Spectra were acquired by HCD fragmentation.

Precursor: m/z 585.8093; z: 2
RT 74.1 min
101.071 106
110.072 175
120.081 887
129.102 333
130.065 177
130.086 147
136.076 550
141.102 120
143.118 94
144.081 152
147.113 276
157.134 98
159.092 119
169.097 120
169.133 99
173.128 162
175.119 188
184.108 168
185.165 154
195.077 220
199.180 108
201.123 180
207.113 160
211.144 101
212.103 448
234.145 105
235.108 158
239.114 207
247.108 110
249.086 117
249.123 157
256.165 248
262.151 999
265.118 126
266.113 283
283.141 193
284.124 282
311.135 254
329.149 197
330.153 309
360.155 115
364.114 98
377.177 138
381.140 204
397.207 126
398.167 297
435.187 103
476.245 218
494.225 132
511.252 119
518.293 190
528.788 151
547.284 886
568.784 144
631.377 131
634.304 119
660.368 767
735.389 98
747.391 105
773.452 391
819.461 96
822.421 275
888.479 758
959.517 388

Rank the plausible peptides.
NPADLLAVDSR, probability 99%

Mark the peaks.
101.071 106 ?
110.072 175 ?
120.081 887 ?
129.102 333 ?
130.065 177 ?
130.086 147 ?
136.076 550 ?
141.102 120 int. PA-CO
143.118 94 ?
144.081 152 ?
147.113 276 ?
157.134 98 ?
159.092 119 ?
169.097 120 int. PA
169.133 99 ?
173.128 162 ?
175.119 188 y1
184.108 168 a2
185.165 154 ?
195.077 220 b2-NH3
199.180 108 ?
201.123 180 ?
207.113 160 ?
211.144 101 ?
212.103 448 b2
234.145 105 ?
235.108 158 ?
239.114 207 ?
247.108 110 ?
249.086 117 ?
249.123 157 ?
256.165 248 ?
262.151 999 y2
265.118 126 ?
266.113 283 b3-NH3
283.141 193 b3
284.124 282 int. PAD
311.135 254 ?
329.149 197 ?
330.153 309 ?
360.155 115 y3-NH3
364.114 98 ?
377.177 138 y3
381.140 204 b4-NH3
397.207 126 int. PADL
398.167 297 b4
435.187 103 ?
476.245 218 y4
494.225 132 b5-NH3
511.252 119 b5
518.293 190 ?
528.788 151 y10++
547.284 886 y5
568.784 144 ?
631.377 131 ?
634.304 119 ?
660.368 767 y6
735.389 98 ?
747.391 105 ?
773.452 391 y7
819.461 96 ?
822.421 275 ?
888.479 758 y8
959.517 388 y9